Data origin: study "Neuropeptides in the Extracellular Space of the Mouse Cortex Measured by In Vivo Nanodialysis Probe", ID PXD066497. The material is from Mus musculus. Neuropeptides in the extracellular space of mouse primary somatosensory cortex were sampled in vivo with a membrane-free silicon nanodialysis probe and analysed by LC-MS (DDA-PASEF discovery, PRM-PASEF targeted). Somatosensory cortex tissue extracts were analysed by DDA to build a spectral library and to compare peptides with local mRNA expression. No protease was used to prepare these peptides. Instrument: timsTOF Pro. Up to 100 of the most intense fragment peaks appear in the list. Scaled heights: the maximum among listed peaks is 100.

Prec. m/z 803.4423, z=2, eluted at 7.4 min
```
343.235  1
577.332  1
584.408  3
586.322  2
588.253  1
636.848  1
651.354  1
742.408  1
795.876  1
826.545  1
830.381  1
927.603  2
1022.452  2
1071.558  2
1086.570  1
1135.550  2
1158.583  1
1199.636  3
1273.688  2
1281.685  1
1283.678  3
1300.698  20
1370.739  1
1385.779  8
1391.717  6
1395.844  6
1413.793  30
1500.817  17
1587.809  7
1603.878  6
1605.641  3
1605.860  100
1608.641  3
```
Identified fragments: 1022.452 [y9], 1135.550 [y10 +L], 1391.717 [y12 +KK], 343.235 [b3 +TLK], 584.408 [b5 +KL], 826.545 [b7 +NK], 927.603 [b8 +T], 586.322 [b10 2+ +DE], 1300.698 [b11 +E], 1413.793 [b12 +I], 1500.817 [b13 +S], 577.332 [b10-H2O 2+], 1283.678 [b11-NH3], 742.408 [b13-NH3 2+], 1605.860 [prec]
Proposed sequence: TLKKLNKTDEEISS [99%]
Modified residues: none | Error: +4.9 ppm | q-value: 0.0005 | From protein: Syntaxin-binding protein 1 (Stxbp1, O08599) | Species: Mus musculus | Neutral mass: 1604.870 Da | Order not shown by the fragments: T1-L2, N6-K7, D9-E10